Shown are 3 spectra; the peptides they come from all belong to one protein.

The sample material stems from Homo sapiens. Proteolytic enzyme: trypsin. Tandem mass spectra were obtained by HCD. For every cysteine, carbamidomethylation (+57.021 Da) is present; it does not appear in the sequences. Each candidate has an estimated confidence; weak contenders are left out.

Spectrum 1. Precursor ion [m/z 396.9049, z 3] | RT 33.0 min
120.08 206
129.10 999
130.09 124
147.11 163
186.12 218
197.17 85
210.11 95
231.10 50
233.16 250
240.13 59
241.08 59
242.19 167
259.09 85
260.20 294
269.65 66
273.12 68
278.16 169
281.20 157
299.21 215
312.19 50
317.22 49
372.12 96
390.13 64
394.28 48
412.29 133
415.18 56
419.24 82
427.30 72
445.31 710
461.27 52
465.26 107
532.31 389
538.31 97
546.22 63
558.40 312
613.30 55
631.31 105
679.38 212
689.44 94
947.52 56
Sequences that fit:
- LKEEMLGKLK (0.99)
Fragment annotation: 129.10 is y1-H2O | 130.09 is y1-NH3 | 147.11 is y1 | 242.19 is b2 | 260.20 is y2 | 299.21 is int. LGK | 372.12 is int. EEM-H2O | 390.13 is int. EEM | 412.29 is int. LGKL | 427.30 is y4-H2O | 445.31 is y4 | 465.26 is b8++ | 538.31 is y9++ | 558.40 is y5 | 613.30 is b5-H2O | 631.31 is b5 | 689.44 is y6 | 947.52 is y8

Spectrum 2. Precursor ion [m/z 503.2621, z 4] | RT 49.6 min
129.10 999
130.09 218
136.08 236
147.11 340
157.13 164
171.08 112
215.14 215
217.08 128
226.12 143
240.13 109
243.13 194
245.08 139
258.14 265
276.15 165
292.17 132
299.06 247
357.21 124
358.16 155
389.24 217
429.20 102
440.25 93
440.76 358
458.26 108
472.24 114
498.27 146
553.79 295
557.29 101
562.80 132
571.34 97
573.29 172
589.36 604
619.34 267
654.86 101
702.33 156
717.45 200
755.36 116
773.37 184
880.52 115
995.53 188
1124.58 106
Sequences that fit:
- TDKLDEALEDYKSILEK (0.99)
Fragment annotation: 129.10 is y1-H2O | 130.09 is y1-NH3 | 136.08 is imm Y | 147.11 is y1 | 215.14 is int. LE-CO | 217.08 is b2 | 243.13 is int. LE | 245.08 is int. DE | 258.14 is y2-H2O | 276.15 is y2 | 292.17 is int. YK | 357.21 is int. DKL | 358.16 is int. LDE | 389.24 is y3 | 429.20 is int. LDEA | 440.25 is b4-H2O | 440.76 is y7++ | 458.26 is b4 | 472.24 is int. DKLD | 498.27 is y8++ | 553.79 is y9-H2O++ | 562.80 is y9++ | 571.34 is y5-H2O | 573.29 is b5 | 589.36 is y5 | 619.34 is y10++ | 654.86 is y11++ | 702.33 is b6 | 717.45 is y6 | 755.36 is b7-H2O | 773.37 is b7 | 880.52 is y7 | 995.53 is y8 | 1124.58 is y9

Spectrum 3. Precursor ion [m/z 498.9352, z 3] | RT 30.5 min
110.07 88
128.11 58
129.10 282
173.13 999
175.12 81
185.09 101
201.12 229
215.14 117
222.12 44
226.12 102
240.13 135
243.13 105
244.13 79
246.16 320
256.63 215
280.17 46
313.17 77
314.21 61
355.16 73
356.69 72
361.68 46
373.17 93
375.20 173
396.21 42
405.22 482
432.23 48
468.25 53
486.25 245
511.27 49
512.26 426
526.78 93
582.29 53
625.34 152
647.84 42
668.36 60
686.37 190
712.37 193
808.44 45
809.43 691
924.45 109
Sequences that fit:
- SILEKDPSIHQ(deam)AR (0.99)
Fragment annotation: 110.07 is imm H | 173.13 is a2 | 175.12 is y1 | 185.09 is int. PS | 201.12 is b2 | 215.14 is int. LE-CO | 243.13 is int. LE | 244.13 is int. KD | 246.16 is y2 | 256.63 is y4++ | 313.17 is y5++ | 314.21 is b3 | 355.16 is int. EKD-H2O | 356.69 is y6++ | 373.17 is int. EKD | 375.20 is y3 | 396.21 is y7-H2O++ | 405.22 is y7++ | 432.23 is y11+++ | 486.25 is int. LEKD | 512.26 is y4 | 526.78 is y9++ | 582.29 is y10-H2O++ | 625.34 is y5 | 647.84 is y11++ | 668.36 is b6-H2O | 686.37 is b6 | 712.37 is y6 | 809.43 is y7 | 924.45 is y8

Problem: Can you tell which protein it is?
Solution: Tetratricopeptide repeat protein 1 (TTC1, Q99614).

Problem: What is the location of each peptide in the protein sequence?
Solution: TDKLDEALEDYKSILEK (202-218), SILEKDPSIHQAR (214-226), LKEEMLGKLK (243-252).

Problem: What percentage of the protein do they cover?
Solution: 35 of 292 residues; coverage 12%.